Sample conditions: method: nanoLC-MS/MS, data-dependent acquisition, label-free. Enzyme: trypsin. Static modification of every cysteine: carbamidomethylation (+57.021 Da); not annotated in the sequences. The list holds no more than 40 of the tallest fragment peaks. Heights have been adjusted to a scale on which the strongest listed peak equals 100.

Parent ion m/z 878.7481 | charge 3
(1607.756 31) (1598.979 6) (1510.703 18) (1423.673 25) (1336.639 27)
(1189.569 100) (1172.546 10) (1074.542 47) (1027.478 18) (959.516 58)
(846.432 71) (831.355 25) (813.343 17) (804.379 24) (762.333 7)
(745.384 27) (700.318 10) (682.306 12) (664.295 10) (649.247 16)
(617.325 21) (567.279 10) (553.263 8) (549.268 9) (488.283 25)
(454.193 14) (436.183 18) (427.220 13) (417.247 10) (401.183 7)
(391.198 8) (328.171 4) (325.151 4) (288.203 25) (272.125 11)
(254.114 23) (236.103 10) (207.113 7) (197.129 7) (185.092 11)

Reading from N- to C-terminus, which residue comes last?
The residue is arginine (R).

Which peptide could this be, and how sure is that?
* ESGPTLDMPVPSSFN(deam)DITQEAELR (very strong)

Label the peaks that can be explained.
185.092 -> int(PS), 197.129 -> int(PV), 254.114 -> int(PSS-H2O), 272.125 -> int(PSS), 288.203 -> y2, 328.171 -> int(MPV), 417.247 -> y3, 427.220 -> int(PTLD), 454.193 -> b5-H2O, 488.283 -> y4, 567.279 -> b6-H2O, 617.325 -> y5, 649.247 -> int(PSSFN(deam)D), 682.306 -> b7-H2O, 700.318 -> b7, 745.384 -> y6, 804.379 -> y14++, 813.343 -> b8-H2O, 831.355 -> b8, 846.432 -> y7, 959.516 -> y8, 1027.478 -> b10, 1074.542 -> y9, 1172.546 -> y10-NH3, 1189.569 -> y10, 1336.639 -> y11, 1423.673 -> y12, 1510.703 -> y13, 1607.756 -> y14

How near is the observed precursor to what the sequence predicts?
Referenced to the computed m/z of 878.7462, the error is +2.2 ppm.

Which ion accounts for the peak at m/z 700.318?
The signal at m/z 700.318 corresponds to b7, namely the first 7 residues (ESGPTLD), charge 1+.